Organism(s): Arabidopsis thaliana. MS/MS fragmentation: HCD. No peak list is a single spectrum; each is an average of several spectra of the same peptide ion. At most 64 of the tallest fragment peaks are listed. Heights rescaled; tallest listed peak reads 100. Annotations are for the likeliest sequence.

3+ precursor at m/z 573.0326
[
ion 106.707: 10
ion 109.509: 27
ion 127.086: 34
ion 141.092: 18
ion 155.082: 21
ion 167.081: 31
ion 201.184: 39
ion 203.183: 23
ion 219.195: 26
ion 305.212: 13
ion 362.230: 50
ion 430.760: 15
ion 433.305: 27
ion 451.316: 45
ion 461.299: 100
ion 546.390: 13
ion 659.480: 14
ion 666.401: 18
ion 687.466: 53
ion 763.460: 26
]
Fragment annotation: y1 at 451.316 | y4 at 666.401 | y5 at 763.460 | y6++ at 430.760 | b1 at 362.230 | b2 at 461.299 | b4 at 687.466 | a2 at 433.305 | a3 at 546.390 | a4 at 659.480 | internal-GP-CO at 127.086 | internal-GP at 155.082 | tag ion at 305.212
Putative peptide: [iTRAQ8plex]-GVLLIGPPGTGK[iTRAQ8plex]
Probability correct: 99%
Modified residues: an iTRAQ 8-plex tag on the N-terminus and an iTRAQ 8-plex tag on K12 | Protein match: ATP-dependent zinc metalloprotease FTSH 2, chloroplastic (FTSH2, O80860) | Organism: Arabidopsis thaliana | Residues the ladder does not order: I5-G6, G9-G11